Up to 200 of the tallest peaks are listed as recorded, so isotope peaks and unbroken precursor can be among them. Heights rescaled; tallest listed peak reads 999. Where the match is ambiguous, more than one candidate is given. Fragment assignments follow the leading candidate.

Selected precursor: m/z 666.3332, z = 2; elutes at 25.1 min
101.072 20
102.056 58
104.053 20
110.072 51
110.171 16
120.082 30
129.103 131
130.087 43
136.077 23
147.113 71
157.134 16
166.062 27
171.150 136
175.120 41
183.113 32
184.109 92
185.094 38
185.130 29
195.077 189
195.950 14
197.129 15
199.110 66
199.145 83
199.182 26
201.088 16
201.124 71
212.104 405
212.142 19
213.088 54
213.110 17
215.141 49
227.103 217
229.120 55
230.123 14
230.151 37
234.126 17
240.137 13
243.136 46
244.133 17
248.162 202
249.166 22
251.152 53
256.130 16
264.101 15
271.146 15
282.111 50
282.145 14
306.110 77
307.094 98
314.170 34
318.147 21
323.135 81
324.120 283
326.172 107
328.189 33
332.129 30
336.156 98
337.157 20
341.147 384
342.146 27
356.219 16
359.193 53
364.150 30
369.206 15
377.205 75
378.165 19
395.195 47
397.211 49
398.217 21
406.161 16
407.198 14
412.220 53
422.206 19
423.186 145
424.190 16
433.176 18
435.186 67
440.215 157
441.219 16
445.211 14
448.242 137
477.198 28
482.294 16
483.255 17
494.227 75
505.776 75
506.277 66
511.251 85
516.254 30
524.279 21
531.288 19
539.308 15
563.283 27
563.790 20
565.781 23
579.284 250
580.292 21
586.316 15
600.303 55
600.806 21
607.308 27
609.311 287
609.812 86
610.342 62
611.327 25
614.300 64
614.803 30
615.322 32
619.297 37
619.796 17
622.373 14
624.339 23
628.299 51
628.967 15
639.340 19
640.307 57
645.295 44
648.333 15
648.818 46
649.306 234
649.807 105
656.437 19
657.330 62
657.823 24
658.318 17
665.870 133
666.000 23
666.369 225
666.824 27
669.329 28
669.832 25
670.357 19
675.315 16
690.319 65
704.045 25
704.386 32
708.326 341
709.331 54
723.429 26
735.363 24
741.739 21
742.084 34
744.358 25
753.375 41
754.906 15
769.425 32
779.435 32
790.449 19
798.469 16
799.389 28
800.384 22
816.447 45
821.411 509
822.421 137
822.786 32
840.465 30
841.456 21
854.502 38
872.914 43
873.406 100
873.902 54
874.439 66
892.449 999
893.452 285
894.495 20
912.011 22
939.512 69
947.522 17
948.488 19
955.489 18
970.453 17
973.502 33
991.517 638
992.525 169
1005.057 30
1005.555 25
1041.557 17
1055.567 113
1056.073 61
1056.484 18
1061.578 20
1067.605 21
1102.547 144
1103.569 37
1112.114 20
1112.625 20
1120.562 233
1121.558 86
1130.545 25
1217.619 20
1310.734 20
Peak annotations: y8+ at 892.449 | y9+ at 991.517 | y7+ at 821.411 | b2+ at 212.104 | b3+ at 341.147 | y6+ at 708.326 | y11++ at 609.311 | y8+ M+1 at 893.452 | b3-NH3+ at 324.120 | y5+ at 579.284 | y10+ at 1120.562 | PE internal at 227.103 | y2+ at 248.162 | b2-NH3+ at 195.077 | y9+ M+1 at 992.525 | b4+ at 440.215 | b4-NH3+ at 423.186 | y10-H2O+ at 1102.547 | y7+ M+1 at 822.421 | y4+ at 448.242 | y1-H2O+ at 129.103 | PEV internal at 326.172 | a2+ at 184.109 | y11++ M+1 at 609.812 | y10+ M+1 at 1121.558 | b5+ at 511.251 | b3-H2O+ at 323.135 | y3+ at 377.205 | b5-NH3+ at 494.227 | y1+ at 147.113 | EV-CO internal at 201.124 | y8-H2O+ at 874.439 | PE-CO internal at 199.110 | y6-H2O+ at 690.319 | precursor-H2O++ at 657.330 | imm E at 102.056 | EV internal at 229.120 | y11-H2O++ at 600.303 | y6+ M+1 at 709.331 | y3-H2O+ at 359.193 | a4+ at 412.220 | PEVA internal at 397.211 | LE-CO internal at 215.141 | LE internal at 243.136 | y1-NH3+ at 130.087 | b7+ at 753.375 | y2-H2O+ at 230.151 | ALE internal at 314.170 | y9-H2O+ at 973.502 | EMA internal at 332.129 | AL internal at 185.130 | b3+ M+1 at 342.146 | b6-NH3+ at 607.308 | precursor-NH3++ at 657.823 | b6+ at 624.339 | y2+ M+1 at 249.166 | PEVA internal M+1 at 398.217 | y11-H2O++ M+1 at 600.806 | y5+ M+1 at 580.292 | y11+ at 1217.619 | imm M at 104.053 | PEVALE internal at 639.340 | b4-H2O+ at 422.206 | MAET internal at 433.176 | a5+ at 483.255 | AE internal at 201.088 | AL-CO internal at 157.134 | b4-NH3+ M+1 at 424.190 | b4+ M+1 at 441.219 | EV internal M+1 at 230.123 | ALEM internal at 445.211
Likeliest peptide: NPEVALEMAETK, secure
PTMs: none | Calculated monoisotopic mass: 1330.6439 Da | Mass error: +6.0 ppm | Intensity explained: 65% | Backbone bonds with an ion: 11 of 11 | Protein's organism: Methanococcus maripaludis | Observed mass: 1330.652 Da
Likely also present: VVELITDADKGVIKDKSEIGAIGHR (4+, m/z 666.63): y1+ at 175.120 | b2+ at 199.145 | b3+ at 328.189 | y6+ at 610.342 | y7+ at 723.429 | y10+ at 1067.605

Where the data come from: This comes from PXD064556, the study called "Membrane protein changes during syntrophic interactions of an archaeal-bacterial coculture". The study covers Nitratidesulfovibrio vulgaris str. Hildenborough and Methanococcus maripaludis S2. Experimental condition: material: whole cells; medium: CCMA medium, anaerobic, 37 °C; time: stationary phase. The proteins underwent trypsin digestion. The measurements used Orbitrap Exploris 480 as the mass spectrometer and HCD for fragmentation.